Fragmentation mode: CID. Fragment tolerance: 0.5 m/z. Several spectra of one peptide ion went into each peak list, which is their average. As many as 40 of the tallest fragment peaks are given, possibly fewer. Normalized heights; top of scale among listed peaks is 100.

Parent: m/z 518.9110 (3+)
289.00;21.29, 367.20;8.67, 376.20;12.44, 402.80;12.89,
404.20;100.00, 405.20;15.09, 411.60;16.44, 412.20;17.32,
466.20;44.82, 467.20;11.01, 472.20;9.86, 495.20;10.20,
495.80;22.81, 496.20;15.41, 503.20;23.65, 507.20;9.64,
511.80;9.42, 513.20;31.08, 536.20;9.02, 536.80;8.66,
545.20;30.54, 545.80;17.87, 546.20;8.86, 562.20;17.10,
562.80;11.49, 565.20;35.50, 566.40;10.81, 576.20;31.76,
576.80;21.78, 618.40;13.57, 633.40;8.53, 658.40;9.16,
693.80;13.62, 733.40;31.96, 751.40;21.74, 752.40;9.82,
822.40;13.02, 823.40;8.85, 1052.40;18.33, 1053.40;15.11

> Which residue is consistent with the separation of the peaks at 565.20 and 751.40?
The step is 186.20; tryptophan (W) has residue mass 186.08 and matches it.

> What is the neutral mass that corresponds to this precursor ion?
Taking the proton mass 1.00728 off the m/z and then multiplying by 3 gives 1553.711 Da.

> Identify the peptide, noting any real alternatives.
APPAEVWADDVDNR, very high, 99%

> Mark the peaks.
y2: 289.00
b7-H2O^2 or y6^2: 367.20
b7^2: 376.20
y7^2 or b8-H2O^2: 402.80
y3: 404.20
y3 iso1: 405.20
b8^2: 412.20
b5: 466.20
b5 iso1: 467.20
y8^2: 495.80
y4: 503.20
parent-H2O^3: 513.20
y9-H2O^2: 536.20
y9^2: 545.20
b6: 565.20
b11^2: 576.20
y5: 618.40
y12^2: 693.80
y6: 733.40
b7: 751.40
b7 iso1: 752.40
b8: 822.40
b8 iso1: 823.40
b10: 1052.40
b10 iso1: 1053.40

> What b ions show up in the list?
b5, b6, b7, b8, b10 and b11.

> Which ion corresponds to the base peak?
That peak, m/z 404.20, is y3: the last 3 residues (DNR), charge 1+.

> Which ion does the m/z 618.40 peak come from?
mz=618.40; ion=y5; description=the last 5 residues (DVDNR), charge 1+